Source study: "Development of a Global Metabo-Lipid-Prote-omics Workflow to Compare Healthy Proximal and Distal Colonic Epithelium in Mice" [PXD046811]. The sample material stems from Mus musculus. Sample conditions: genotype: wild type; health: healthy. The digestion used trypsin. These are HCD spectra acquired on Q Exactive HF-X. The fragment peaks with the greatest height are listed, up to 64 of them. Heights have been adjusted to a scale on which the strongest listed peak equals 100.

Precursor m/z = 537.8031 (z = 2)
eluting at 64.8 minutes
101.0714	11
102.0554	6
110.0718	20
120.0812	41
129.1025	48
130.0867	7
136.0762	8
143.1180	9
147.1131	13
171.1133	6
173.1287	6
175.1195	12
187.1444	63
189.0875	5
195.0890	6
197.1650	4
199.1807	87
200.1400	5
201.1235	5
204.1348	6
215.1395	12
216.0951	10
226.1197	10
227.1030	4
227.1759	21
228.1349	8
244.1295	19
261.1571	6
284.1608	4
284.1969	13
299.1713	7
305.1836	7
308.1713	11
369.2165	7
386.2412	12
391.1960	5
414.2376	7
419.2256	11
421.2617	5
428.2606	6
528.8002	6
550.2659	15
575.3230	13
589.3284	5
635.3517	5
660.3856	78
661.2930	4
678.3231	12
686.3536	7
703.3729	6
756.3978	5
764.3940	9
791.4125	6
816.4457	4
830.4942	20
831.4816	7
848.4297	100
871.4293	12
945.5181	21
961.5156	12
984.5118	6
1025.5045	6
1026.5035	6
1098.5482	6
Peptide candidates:
- IIGLQMGTNK | almost certain, 99%
Modifications: none; Calculated monoisotopic mass: 1073.5903 Da; Precursor error: +1.2 ppm; Bond coverage: 8 of 9; Species: Mus musculus; Termini: one end was not made by the enzyme; Order not shown by the fragments: G7-T8
Fragment assignments: Imm-Q = 101.0714; y1-H2O = 129.1025; y1-NH3 = 130.0867; y1 = 147.1131; a2 = 199.1807; b2 = 227.1759; y2-NH3 = 244.1295; y2 = 261.1571; b3 = 284.1969; internal GLQ = 299.1713; y4 = 419.2256; precursor-H2O 2+ = 528.8002; y5 = 550.2659; y6-NH3 = 661.2930; y6 = 678.3231; y7 = 791.4125; y8 = 848.4297; y9 = 961.5156